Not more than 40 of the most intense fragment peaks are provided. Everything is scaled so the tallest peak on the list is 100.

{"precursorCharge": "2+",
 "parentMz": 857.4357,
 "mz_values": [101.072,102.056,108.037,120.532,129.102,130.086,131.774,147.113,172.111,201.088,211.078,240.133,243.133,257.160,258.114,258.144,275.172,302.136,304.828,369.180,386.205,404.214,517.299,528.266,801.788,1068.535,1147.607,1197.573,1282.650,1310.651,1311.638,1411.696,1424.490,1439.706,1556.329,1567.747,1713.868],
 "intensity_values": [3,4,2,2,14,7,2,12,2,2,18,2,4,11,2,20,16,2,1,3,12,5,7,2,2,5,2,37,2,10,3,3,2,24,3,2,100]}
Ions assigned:
147.113 → y1+
275.172 → y2+
404.214 → y3+
517.299 → y4+
1068.535 → b10+
1197.573 → b11+
1310.651 → b12+
1439.706 → b13+
1567.747 → b14+
129.102 → y1-H2O+
130.086 → y1-NH3+
257.160 → y2-H2O+
258.144 → y2-NH3+
386.205 → y3-H2O+
1713.868 → prec+
201.088 → int AE
243.133 → int EI
302.136 → int TAE
101.072 → imm Q
102.056 → imm E
Best hit: AN[Ammonia-loss]EIRDLTTAEIEQK, unlikely

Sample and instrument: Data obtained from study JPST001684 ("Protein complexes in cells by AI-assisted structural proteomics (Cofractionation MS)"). Species of origin: Bacillus subtilis subsp. subtilis str. 168. Sample conditions: strain: 168. Digestion of the proteins employed trypsin. The instrument in this experiment was Q Exactive.